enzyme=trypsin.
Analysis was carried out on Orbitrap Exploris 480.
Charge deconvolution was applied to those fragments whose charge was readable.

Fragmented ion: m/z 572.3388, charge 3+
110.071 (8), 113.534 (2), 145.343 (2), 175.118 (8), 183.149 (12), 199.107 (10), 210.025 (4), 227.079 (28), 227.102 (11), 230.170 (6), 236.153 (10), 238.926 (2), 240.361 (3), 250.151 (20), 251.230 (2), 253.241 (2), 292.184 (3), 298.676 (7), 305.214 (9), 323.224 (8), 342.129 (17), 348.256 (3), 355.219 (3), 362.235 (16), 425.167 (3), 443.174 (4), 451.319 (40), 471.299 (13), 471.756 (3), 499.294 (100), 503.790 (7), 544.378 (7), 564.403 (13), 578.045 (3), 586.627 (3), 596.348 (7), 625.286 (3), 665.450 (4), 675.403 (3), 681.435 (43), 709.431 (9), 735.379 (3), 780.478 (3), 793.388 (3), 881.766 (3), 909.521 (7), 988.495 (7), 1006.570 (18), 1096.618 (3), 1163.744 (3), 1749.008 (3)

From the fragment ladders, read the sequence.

Precursor at m/z 572.3388 and 3+, hence neutral mass 1713.995 Da.

Starting from water plus a proton (19.018), the y series reads from the C-terminus:
y1 451.319: +432.301 = K(+304.21)
y2 564.403: +113.084 = L/I
y3 665.450: +101.047 = T
y4 780.478: +115.028 = D
y5 909.521: +129.043 = E
y6 1006.570: +97.049 = P
From: last y ion; to: whole peptide (MH+); difference: 708.43 = a gap, not read here

Beginning at a proton (1.007), read the b ions from the N-terminus:
b1 362.235: +361.228 = G with the terminal +304.21
b2 499.294: +137.059 = H
b3 596.348: +97.054 = P
b4 709.431: +113.083 = L/I

Assigned peptide (tmtpro)-GHPLPEDTLK(tmtpro), theoretical mass 1713.991 Da. The ladders do not distinguish L from I.

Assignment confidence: 0.99
Labelled peaks: b2 = 499.294, a4 = 681.435, y1 = 451.319, b2^2+ = 250.151, y6 = 1006.570, internal PED = 342.129, b1 = 362.235, y2 = 564.403, a2 = 471.299, internal PE = 227.102, internal PE-CO = 199.107, whole tag = 305.214, b4 = 709.431, imm(H) = 110.071, y6^2+ = 503.790, b3 = 596.348, b3^2+ = 298.676, y5 = 909.521, y3 = 665.450, internal PEDT = 443.174, y4 = 780.478, b4^2+ = 355.219